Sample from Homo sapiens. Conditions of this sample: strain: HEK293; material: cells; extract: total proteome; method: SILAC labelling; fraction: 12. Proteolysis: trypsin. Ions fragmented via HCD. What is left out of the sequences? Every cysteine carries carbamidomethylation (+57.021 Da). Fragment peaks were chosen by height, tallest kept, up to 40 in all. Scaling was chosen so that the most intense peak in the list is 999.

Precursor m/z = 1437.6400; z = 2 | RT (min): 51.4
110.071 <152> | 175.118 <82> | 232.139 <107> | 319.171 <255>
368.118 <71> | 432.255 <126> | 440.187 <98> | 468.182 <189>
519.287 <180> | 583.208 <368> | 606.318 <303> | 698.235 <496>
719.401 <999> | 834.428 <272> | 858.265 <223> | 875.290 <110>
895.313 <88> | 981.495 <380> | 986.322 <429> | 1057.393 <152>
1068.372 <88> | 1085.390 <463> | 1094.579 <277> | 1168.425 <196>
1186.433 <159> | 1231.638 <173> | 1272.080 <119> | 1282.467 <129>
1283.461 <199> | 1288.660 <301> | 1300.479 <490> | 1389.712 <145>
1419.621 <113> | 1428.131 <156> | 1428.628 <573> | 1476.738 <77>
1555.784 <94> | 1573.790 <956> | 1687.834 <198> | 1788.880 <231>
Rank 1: SNEHDDCQVTNPSTGHLFDLSSLSGR isolated at M+1
Probability correct: 0.90
Matched intensity: 97%; Protein match: Cation-independent mannose-6-phosphate receptor (IGF2R, P11717); Protein positions: 1510-1535; Protein's organism: Homo sapiens; Order taken from the database: S1-E3
Ion assignments: H immonium 110.071; y1 175.118; y2 232.139; y3 319.171; internal HDD 368.118; y4 432.255; a4 440.187; b4 468.182; y5 519.287; b5 583.208; y6 606.318; b6 698.235; y7 719.401; y8 834.428; b7 858.265; y9 981.495; b8 986.322; a9 1057.393; b9-NH3 1068.372; b9 1085.390; y10 1094.579; b10-H2O 1168.425; b10 1186.433; y11 1231.638; y23++ 1272.080; b11-H2O 1282.467; b11-NH3 1283.461; y12 1288.660; b11 1300.479; y13 1389.712; precursor-H2O++ 1428.131; precursor-NH3++ 1428.628; y14 1476.738; y15-H2O 1555.784; y15 1573.790; y16 1687.834; y17 1788.880